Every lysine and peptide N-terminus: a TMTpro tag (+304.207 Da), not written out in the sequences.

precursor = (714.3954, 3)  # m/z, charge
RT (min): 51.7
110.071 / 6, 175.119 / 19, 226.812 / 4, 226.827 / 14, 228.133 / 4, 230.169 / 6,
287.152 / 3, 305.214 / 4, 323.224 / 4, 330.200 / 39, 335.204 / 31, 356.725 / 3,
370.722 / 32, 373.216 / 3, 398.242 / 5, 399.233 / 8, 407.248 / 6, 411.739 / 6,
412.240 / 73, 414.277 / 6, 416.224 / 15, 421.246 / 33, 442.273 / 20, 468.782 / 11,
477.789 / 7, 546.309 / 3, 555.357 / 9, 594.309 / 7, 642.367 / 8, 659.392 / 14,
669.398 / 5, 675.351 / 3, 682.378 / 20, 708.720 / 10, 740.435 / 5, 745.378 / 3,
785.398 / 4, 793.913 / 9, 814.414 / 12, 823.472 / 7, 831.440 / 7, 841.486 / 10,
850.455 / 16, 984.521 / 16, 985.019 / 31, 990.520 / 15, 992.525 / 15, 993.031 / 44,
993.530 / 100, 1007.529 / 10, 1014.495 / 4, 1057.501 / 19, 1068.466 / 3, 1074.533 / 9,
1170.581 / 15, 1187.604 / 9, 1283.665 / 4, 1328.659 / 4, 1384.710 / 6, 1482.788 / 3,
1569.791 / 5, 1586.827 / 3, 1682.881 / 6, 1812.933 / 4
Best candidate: HLNATIINEGDINTRR
ID confidence: 0.99
Modified residues: only the fixed ones
Molecular formula: C84[13C]7H154N28[15N]2O29
Monoisotopic mass: 2140.1674 Da
Error: -1.4 ppm
Observed mass: 2140.164 Da
Order not fixed by the main ion series: N8-E9, G10-D11, N13-R15
Fragment matches: y1 (175.119) | y4 (546.309) | y5 (659.392) | y5(2+) (330.200) | y7 (831.440) | y7(2+) (416.224) | y9 (1074.533) | y10 (1187.604) | y10(2+) (594.309) | y14 (1586.827) | y14(2+) (793.913) | y15(2+) (850.455) | b1 (442.273) | b2 (555.357) | b3 (669.398) | b3(2+) (335.204) | b4 (740.435) | b4(2+) (370.722) | b5 (841.486) | b5(2+) (421.246) | b6(2+) (477.789) | b11 (1482.788) | y5-17 (642.367) | y7-17 (814.414) | y9-17 (1057.501) | y10-17 (1170.581) | y11-17 (1283.665) | y12-17 (1384.710) | y14-17 (1569.791) | y14-17(2+) (785.398) | y15-17 (1682.881) | b5-18 (823.472) | b5-18(2+) (412.240) | b6-18(2+) (468.782) | a1 (414.277) | precursor-17(3+) (708.720) | int. LN (228.133) | imm. H (110.071) | cleaved tag (305.214)

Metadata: Enzyme used for proteolysis: trypsin. Acquisition instrument: Orbitrap Fusion Lumos.